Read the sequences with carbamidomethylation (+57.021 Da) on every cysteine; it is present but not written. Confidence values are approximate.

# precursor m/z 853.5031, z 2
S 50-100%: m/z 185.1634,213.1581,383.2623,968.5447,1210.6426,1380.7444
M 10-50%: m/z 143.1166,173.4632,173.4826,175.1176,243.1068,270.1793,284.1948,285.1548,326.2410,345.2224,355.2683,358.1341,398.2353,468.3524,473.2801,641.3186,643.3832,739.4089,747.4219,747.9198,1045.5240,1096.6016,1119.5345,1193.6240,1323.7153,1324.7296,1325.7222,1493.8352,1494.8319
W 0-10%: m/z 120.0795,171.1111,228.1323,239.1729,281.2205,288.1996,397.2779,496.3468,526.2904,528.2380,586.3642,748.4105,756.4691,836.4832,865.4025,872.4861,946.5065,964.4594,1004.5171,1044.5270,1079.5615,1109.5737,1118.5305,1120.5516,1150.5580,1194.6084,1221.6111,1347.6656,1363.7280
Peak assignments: [(1210.6426, "y11"), (213.1581, "b2"), (185.1634, "a2"), (968.5447, "y9"), (383.2623, "b4"), (1380.7444, "y13"), (473.2801, "y4"), (1096.6016, "y10"), (643.3832, "y6"), (175.1176, "y1"), (345.2224, "y3"), (1494.8319, "y14+i"), (284.1948, "int IGI"), (355.2683, "a4"), (358.1341, "int NQD"), (1493.8352, "y14"), (1325.7222, "y12+2i"), (270.1793, "int VIG"), (747.9198, "y14(2+)+i"), (1324.7296, "y12+i"), (1323.7153, "y12"), (243.1068, "int NQ"), (468.3524, "a5"), (747.4219, "y14(2+)"), (143.1166, "int IG-CO"), (285.1548, "int GIN"), (1193.6240, "y11-NH3"), (398.2353, "int IGIN"), (326.2410, "b3"), (171.1111, "int IG"), (586.3642, "y5"), (836.4832, "y8-NH3"), (496.3468, "b5"), (288.1996, "y2"), (1363.7280, "y13-NH3"), (228.1323, "int IN"), (756.4691, "y7")]
ID: IVIGINQDPLGIQGIR
ID confidence: almost certain
Precursor mass error: +1.8 ppm
Explained intensity: 79%
Bonds covered: 13 of 15
Observed mass: 1704.992 Da

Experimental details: Source species: Labeo rohita. Sample conditions: material: intestine tissue; treatment: vehicle (PBS injection); time: 48 hours post infection. Cleaved with trypsin. Mass spectrometer Orbitrap Fusion, fragmentation HCD.